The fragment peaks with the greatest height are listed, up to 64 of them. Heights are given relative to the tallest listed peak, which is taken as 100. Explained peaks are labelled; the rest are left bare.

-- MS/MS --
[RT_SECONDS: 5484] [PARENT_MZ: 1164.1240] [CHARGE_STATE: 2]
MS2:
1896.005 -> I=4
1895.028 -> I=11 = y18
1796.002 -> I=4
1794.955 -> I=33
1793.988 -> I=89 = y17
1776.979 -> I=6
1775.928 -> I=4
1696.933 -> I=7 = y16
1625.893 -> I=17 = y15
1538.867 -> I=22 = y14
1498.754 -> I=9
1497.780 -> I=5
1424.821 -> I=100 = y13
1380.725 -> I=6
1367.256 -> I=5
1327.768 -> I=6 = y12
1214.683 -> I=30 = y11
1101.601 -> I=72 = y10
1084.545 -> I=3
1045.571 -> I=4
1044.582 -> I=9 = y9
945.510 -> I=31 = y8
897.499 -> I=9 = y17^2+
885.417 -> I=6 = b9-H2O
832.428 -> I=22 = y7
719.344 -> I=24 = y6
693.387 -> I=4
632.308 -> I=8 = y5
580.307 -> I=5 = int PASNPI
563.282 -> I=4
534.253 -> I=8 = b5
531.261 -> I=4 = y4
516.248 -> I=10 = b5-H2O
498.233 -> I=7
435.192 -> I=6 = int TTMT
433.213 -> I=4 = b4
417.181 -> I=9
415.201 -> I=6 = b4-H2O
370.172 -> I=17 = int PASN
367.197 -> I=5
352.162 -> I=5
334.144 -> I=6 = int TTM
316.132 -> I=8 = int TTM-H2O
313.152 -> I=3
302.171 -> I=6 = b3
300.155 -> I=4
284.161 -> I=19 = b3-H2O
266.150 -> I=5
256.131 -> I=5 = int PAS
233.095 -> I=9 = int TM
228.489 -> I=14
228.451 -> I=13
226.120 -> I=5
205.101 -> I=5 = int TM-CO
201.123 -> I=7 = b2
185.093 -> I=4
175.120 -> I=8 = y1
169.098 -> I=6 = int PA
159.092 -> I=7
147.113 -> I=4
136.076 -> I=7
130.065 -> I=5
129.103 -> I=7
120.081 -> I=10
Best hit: VTTMTPASNPIIGVLLSTQNNR, high, 99%
Mods: none
Precursor mass error: +0.8 ppm
Explained intensity: 75%
Cleavages seen: 18 of 21
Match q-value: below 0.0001
From protein: E3 ubiquitin-protein ligase RNF169 (RNF169, Q8NCN4)
Protein positions: 315-336
Neutral mass: 2326.233 Da

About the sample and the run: The biological material was derived from Homo sapiens. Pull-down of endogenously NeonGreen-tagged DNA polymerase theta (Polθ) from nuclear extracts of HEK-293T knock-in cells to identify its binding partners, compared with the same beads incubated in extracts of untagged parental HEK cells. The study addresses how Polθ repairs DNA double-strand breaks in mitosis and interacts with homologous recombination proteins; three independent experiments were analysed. Sample conditions: strain: HEK-293T; material: nuclear extract; extract: mNeonGreen-Trap immunoprecipitation. The peptides come from proteins digested with trypsin. The mass spectrometer used was Orbitrap Exploris 480, with HCD as the fragmentation method.